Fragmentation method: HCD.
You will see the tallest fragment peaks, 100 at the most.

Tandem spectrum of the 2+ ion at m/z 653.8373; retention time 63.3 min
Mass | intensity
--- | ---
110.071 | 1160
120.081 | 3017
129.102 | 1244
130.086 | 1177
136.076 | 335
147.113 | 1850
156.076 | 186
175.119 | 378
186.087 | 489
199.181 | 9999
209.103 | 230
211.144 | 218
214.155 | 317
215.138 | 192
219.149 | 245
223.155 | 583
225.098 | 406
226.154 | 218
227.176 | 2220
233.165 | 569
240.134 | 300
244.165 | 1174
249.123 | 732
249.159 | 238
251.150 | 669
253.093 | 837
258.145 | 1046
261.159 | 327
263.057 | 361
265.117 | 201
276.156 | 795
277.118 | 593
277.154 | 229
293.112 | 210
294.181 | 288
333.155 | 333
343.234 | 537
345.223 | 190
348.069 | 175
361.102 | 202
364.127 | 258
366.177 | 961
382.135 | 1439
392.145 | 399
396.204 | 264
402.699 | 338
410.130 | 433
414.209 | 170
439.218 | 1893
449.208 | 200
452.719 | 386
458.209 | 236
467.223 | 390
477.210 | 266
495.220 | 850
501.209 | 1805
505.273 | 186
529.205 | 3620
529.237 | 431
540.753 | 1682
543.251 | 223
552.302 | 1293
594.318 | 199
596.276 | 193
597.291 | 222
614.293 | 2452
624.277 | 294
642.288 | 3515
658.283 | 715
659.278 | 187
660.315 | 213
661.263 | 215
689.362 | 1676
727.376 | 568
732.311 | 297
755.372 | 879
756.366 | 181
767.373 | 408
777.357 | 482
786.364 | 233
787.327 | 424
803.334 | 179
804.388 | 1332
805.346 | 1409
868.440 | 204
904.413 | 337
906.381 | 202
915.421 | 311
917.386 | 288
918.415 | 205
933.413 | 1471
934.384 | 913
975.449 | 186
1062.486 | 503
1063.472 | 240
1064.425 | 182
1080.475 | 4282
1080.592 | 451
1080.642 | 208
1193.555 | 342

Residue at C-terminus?
K (lysine).

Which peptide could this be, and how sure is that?
LIFEDHIYEK (prob. 99%)

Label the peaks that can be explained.
a2 at 199.181, int FEDH at 529.205, immonium F at 120.081, b2 at 227.176, y3 at 439.218, y1 at 147.113, y8^2 at 540.753, y5 at 689.362, int EDH at 382.135, y6 at 804.388, y4 at 552.302, y1-H2O at 129.102, y1-NH3 at 130.086, immonium H at 110.071, y2-H2O at 258.145, int DHI at 366.177, b6 at 755.372, int EDHI at 495.220, int DH at 253.093, y2 at 276.156, int FE-CO at 249.123, int HI at 251.150, int FE at 277.118, int HI-CO at 223.155, int IF-CO at 233.165, a6 at 727.376, y8-H2O at 1062.486, int DHIY at 529.237, int DH-CO at 225.098, int FED at 392.145, y7^2 at 467.223, y6^2 at 402.699, immonium Y at 136.076, int IF at 261.159, y7-H2O at 915.421, int EDH-H2O at 364.127, y8-NH3 at 1063.472, int IY-CO at 249.159, y7-H2O^2 at 458.209, int IY at 277.154, y9^2 at 597.291, int YE at 293.112, int YE-CO at 265.117

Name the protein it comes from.
Adrenodoxin, mitochondrial (FDX1, P10109), residues 117 to 126.

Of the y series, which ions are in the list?
y1, y2, y3, y4, y5, y6, y7, y8 and y9.